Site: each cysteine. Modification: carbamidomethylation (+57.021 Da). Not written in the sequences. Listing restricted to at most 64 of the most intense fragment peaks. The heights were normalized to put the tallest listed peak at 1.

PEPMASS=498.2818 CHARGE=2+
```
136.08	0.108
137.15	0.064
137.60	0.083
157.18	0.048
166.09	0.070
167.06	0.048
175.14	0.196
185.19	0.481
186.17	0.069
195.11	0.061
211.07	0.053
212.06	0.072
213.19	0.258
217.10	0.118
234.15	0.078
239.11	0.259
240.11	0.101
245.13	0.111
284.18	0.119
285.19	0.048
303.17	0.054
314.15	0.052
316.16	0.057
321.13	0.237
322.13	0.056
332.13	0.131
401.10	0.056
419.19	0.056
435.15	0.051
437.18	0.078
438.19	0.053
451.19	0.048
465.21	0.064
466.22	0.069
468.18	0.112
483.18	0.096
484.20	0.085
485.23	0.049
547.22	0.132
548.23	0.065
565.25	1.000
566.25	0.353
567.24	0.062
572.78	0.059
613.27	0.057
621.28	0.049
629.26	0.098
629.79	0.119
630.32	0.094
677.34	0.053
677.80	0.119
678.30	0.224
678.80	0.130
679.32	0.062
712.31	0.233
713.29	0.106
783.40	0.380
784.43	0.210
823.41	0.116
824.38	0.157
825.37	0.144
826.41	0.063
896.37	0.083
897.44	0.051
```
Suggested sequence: VLAFPFSSK
Estimated probability: 99%
Matched intensity: 51%
Assignments:
234.15: y2 +SK
321.13: y3 +S
468.18: y4 +F
565.25: y5 +P
712.31: y6 +F
783.40: y7 +A
896.37: y8 +L
213.19: b2 +VL
284.18: b3 +A
217.10: y2-NH3
303.17: y3-H2O
451.19: y4-NH3
547.22: y5-H2O
195.11: b2-H2O
185.19: a2
566.25: y5 13C
713.29: y6 13C
784.43: y7 13C
897.44: y8 13C

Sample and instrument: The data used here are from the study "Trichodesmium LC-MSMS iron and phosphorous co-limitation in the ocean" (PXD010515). This sample is of Trichodesmium erythraeum IMS101 origin. Recorded for this sample: strain: IMS101. The peptides come from proteins digested with trypsin. The peptides were measured on Orbitrap Fusion. Low-resolution MS/MS; allow 0.5 m/z on fragment masses.